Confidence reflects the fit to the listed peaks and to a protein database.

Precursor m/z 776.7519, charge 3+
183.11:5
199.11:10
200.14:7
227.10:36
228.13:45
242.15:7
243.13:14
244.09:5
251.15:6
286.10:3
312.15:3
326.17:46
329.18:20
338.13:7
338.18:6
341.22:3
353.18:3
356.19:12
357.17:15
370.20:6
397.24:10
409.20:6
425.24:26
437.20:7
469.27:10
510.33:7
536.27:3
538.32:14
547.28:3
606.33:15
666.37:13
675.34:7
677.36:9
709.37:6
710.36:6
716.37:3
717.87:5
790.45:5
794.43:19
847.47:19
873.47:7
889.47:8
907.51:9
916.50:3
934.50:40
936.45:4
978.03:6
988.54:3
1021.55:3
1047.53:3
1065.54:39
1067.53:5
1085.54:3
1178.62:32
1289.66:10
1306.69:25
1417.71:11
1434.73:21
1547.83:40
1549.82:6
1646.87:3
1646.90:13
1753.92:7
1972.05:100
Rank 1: GGLEPEVVLQQLMSGLAHLHSL 0.99
PTMs: none | Explained intensity: 82% | Cleavages seen: 16 of 21 | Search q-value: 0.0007 | Protein: Serine/threonine-protein kinase/endoribonuclease IRE2 (ERN2, Q76MJ5) | Residues: 610-631 | Measured neutral mass: 2327.234 Da | Termini: one end was not made by the enzyme | Order not shown by the fragments: G1-L3, P5-E6, H20-L22
Peaks accounted for:
183.11:5 <?>
199.11:10 <EP-CO internal>
200.14:7 <a3+>
227.10:36 <EP internal>
228.13:45 <b3+>
242.15:7 <LQ internal>
243.13:14 <LE internal>
244.09:5 <?>
251.15:6 <HL internal>
286.10:3 <?>
312.15:3 <?>
326.17:46 <PEV internal>
329.18:20 <a4+>
338.13:7 <?>
338.18:6 <y3-H2O+>
341.22:3 <VLQ internal>
353.18:3 <?>
356.19:12 <y3+>
357.17:15 <b4+>
370.20:6 <LQQ internal>
397.24:10 <?>
409.20:6 <?>
425.24:26 <PEVV internal>
437.20:7 <?>
469.27:10 <y4+>
510.33:7 <?>
536.27:3 <?>
538.32:14 <PEVVL internal>
547.28:3 <?>
606.33:15 <y5+>
666.37:13 <PEVVLQ internal>
675.34:7 <?>
677.36:9 <y6+>
709.37:6 <y13-NH3++>
710.36:6 <?>
716.37:3 <?>
717.87:5 <y13++>
790.45:5 <y7+>
794.43:19 <?>
847.47:19 <y8+>
873.47:7 <y16++>
889.47:8 <?>
907.51:9 <?>
916.50:3 <?>
934.50:40 <y9+>
936.45:4 <?>
978.03:6 <?>
988.54:3 <?>
1021.55:3 <?>
1047.53:3 <y10-H2O+>
1065.54:39 <y10+>
1067.53:5 <?>
1085.54:3 <?>
1178.62:32 <y11+>
1289.66:10 <y12-NH3+>
1306.69:25 <y12+>
1417.71:11 <y13-NH3+>
1434.73:21 <y13+>
1547.83:40 <y14+>
1549.82:6 <?>
1646.87:3 <?>
1646.90:13 <y15+>
1753.92:7 <?>
1972.05:100 <y18+>

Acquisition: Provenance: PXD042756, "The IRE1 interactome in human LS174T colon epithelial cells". Material from Homo sapiens was analysed. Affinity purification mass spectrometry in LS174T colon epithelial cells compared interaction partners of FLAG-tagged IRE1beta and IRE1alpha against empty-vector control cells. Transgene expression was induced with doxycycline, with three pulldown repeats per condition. Sample conditions: strain: LS174T; material: colon epithelial cell line. Digestion of the proteins employed trypsin. The measurements were made on Q Exactive. Peaks come from MaxQuant's processed lists, in which most multiply charged fragments are given as 1+.